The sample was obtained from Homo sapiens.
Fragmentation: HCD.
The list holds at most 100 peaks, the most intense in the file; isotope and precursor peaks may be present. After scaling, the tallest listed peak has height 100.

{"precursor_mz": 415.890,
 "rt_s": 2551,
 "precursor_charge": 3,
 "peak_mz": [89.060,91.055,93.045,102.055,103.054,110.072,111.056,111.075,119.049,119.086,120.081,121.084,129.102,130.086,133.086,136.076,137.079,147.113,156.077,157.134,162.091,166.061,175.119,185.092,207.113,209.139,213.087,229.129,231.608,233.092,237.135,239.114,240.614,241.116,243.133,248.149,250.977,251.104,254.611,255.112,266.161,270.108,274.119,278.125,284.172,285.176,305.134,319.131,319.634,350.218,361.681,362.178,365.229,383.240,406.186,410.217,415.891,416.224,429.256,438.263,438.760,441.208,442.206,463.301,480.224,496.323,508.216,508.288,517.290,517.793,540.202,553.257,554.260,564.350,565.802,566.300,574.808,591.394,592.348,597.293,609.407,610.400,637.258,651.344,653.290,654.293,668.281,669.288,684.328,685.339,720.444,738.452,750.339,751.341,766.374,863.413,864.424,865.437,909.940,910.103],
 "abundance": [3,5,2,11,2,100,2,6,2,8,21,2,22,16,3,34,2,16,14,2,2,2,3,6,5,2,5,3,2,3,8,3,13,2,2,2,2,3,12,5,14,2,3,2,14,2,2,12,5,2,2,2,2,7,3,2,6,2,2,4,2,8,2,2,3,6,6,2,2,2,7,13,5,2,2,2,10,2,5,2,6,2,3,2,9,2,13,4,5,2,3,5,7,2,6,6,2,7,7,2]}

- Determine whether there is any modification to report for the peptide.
  None to report.

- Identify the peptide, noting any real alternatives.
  {"PDGTHELIVHK": 0.99}

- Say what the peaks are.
  110.072  imm. H
129.102  y1-H2O
130.086  y1-NH3
147.113  y1
284.172  y2
266.161  y2-H2O
254.611  b5^2
319.131  b6^2
102.055  imm. E
574.808  y10^2
237.135  internal-VH
750.339  b7
383.240  y3
609.407  y5
415.891  parent^3
496.323  y4
508.216  b5
185.092  a2
111.075  imm. H M+1
319.634  b6^2 M+1
213.087  b2
738.452  y6
255.112  b5^2 M+1
438.263  y7^2
720.444  y6-H2O
637.258  b6
239.114  internal-TH
243.133  internal-EL
508.288  y9-H2O^2
270.108  b3
565.802  y10-H2O^2
751.341  b7 M+1
566.300  y10-H2O^2 M+1
365.229  y3-H2O
438.760  y7^2 M+1
209.139  internal-VH-CO
410.217  parent-NH3^3
429.256  y7-H2O^2
416.224  parent^3 M+1
517.290  y9^2
350.218  internal-IVH
285.176  y2 M+1
463.301  internal-LIVH

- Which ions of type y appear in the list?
  y1, y2, y3, y4, y5, y6, y7, y9 and y10.

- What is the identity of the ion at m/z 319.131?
  m/z 319.131 corresponds to b6^2, i.e. the first 6 residues (PDGTHE), charge 2+.